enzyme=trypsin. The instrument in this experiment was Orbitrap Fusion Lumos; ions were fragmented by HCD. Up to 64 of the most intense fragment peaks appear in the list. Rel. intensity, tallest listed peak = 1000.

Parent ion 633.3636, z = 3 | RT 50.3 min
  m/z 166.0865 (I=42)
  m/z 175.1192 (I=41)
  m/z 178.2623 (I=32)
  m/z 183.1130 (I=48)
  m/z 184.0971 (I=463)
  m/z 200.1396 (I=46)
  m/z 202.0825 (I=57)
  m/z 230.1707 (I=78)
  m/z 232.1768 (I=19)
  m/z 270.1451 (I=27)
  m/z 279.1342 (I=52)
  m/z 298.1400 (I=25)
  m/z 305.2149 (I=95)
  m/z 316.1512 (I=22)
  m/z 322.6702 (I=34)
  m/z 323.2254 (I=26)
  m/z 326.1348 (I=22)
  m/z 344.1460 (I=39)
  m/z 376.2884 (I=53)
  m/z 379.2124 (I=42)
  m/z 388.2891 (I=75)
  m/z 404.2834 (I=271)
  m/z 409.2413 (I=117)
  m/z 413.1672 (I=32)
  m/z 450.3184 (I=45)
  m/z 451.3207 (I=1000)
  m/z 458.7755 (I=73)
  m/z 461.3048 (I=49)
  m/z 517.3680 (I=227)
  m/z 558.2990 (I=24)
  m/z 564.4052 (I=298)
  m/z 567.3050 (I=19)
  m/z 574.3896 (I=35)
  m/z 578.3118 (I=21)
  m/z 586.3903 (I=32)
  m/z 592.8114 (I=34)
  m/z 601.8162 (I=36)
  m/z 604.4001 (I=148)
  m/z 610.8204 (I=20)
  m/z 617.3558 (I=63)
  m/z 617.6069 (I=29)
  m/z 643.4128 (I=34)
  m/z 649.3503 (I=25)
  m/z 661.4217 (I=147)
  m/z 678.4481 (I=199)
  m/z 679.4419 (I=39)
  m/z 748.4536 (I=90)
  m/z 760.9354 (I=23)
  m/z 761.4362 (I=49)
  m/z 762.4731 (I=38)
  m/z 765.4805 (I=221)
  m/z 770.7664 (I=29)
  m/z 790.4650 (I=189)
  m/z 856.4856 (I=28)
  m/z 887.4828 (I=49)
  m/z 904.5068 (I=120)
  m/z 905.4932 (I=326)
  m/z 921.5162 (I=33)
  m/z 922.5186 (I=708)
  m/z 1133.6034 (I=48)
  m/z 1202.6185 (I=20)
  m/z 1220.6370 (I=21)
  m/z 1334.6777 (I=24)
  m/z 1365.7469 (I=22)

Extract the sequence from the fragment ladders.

The precursor at m/z 633.3636, charge 3+, has a neutral mass of 1897.069 Da.

y series, read from the C-terminus, starting from water plus a proton (19.018):
y1 451.3207: +432.3029 = K(+304.21)
y2 564.4052: +113.0845 = L/I
y3 678.4481: +114.0429 = N
y4 765.4805: +87.0324 = S
Step from the final y ion to the whole peptide (MH+): 1132.60 = unidentified residues

Reading from the N-terminal end, the b series starts at a proton (1.007):
b1 404.2834: +403.2761 = V with the terminal +304.21
b2 517.3680: +113.0846 = L/I
b3 604.4001: +87.0321 = S
b4 661.4217: +57.0216 = G
b5 790.4650: +129.0433 = E
b6 905.4932: +115.0282 = D
b 1133.6034: +228.1102 = a gap (could be D + L/I, or E + V, or M + P, in either order)
b 1220.6370: +87.0336 = S
b 1334.6777: +114.0407 = N
Interval from the last b ion to the full peptide (MH+ less H2O): 545.39 = a gap (could be K(+304.21) + L/I, in either order)

Partial sequence: (tmtpro)-VLSGED[228.1102 Da]SNLK(tmtpro). Each L may be isoleucine.

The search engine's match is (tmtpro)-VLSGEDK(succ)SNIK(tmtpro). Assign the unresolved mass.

- K(succ): calculated 228.111, observed 228.1102
Whole peptide: calculated 1897.065 Da, measured 1897.069.

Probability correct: 0.90
Fragment assignments: internal SN (202.08), internal K(succ)S-H2O (298.14), intact tag (305.21), internal K(succ)S (316.15), internal DK(succ) (344.15), a1 (376.29), b1 (404.28), y1 (451.32), b2 (517.37), b7-H2O^2+ (558.30), y2 (564.41), b7^2+ (567.31), b3-H2O (586.39), b8-H2O^2+ (601.82), b3 (604.40), b8^2+ (610.82), b4-H2O (643.41), b4 (661.42), y3 (678.45), y4-NH3 (748.45), a5 (762.47), y4 (765.48), b5 (790.47), b6-H2O (887.48), b6 (905.49), b7 (1133.60), b8-H2O (1202.62), b8 (1220.64), b9 (1334.68)